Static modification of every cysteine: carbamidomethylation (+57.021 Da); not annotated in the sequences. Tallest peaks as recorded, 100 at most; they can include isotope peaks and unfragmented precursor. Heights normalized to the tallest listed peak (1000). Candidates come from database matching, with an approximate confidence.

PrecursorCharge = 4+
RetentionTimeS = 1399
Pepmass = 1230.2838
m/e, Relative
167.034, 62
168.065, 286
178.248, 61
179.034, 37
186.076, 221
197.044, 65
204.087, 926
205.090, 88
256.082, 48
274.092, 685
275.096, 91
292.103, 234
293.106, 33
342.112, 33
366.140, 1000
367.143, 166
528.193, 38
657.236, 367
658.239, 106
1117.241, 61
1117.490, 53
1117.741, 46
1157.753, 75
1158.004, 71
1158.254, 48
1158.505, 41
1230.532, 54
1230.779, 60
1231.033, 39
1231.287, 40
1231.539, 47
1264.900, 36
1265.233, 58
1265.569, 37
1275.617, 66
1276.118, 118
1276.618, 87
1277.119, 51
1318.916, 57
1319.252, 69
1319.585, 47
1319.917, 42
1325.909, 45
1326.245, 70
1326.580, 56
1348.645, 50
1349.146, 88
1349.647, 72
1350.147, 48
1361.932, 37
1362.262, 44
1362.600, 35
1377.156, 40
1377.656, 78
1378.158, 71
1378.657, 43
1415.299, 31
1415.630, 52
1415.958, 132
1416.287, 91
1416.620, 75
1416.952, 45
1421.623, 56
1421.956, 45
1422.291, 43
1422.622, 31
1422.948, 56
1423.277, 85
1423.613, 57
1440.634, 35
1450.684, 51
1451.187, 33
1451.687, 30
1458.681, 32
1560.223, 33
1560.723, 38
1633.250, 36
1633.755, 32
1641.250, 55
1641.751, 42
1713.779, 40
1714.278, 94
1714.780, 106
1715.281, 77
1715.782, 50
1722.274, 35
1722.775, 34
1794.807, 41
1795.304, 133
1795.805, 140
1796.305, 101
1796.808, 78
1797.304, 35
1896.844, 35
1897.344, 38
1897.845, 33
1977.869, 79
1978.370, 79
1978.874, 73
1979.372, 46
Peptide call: not identified
Observed mass: 4917.106 Da

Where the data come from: This one is from Homo sapiens. Protease for the digest: trypsin. Spectra from Orbitrap Fusion Lumos, fragmentation method HCD.